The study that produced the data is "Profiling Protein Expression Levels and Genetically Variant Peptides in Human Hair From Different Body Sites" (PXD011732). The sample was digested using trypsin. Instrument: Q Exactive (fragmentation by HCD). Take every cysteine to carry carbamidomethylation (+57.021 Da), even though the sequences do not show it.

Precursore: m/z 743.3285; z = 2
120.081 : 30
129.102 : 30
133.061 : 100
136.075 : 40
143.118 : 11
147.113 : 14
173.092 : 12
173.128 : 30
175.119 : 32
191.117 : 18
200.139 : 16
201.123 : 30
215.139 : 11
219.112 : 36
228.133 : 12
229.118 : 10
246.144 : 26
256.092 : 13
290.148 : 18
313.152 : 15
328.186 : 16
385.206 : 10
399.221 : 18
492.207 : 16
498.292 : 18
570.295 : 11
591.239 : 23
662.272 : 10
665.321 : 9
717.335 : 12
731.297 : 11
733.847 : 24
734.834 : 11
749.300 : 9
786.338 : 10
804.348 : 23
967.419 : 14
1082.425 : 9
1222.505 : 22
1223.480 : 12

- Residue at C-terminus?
  N = asparagine.

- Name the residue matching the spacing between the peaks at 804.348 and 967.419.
  Peak-to-peak difference 163.071; matches tyrosine (Y), residue mass 163.063.

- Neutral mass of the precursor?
  1484.642 Da, from (m/z − 1.00728) × 2.

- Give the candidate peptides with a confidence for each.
  FAASDPSQYDASIN - 99%

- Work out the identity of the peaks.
  120.08: imm(F), 133.06: y1, 136.08: imm(Y), 173.13: internal SI-CO, 191.12: a2, 201.12: internal SI, 219.11: b2, 228.13: y2-H2O, 229.12: y2-NH3, 246.14: y2, 290.15: b3, 313.15: internal PSQ, 492.21: b5, 591.24: internal PSQYD, 662.27: internal PSQYDA, 786.34: b8-H2O, 804.35: b8, 967.42: b9, 1222.51: b12-H2O, 1223.48: b12-NH3

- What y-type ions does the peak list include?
  y1 and y2.

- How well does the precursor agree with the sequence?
  theoretical_mz=743.3283; error=+0.3 ppm.

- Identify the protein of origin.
  V-set and immunoglobulin domain-containing protein 8 (VSIG8, P0DPA2), residues 99 to 112.

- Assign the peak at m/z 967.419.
  That peak, m/z 967.419, is b9: the first 9 residues (FAASDPSQY), charge 1+.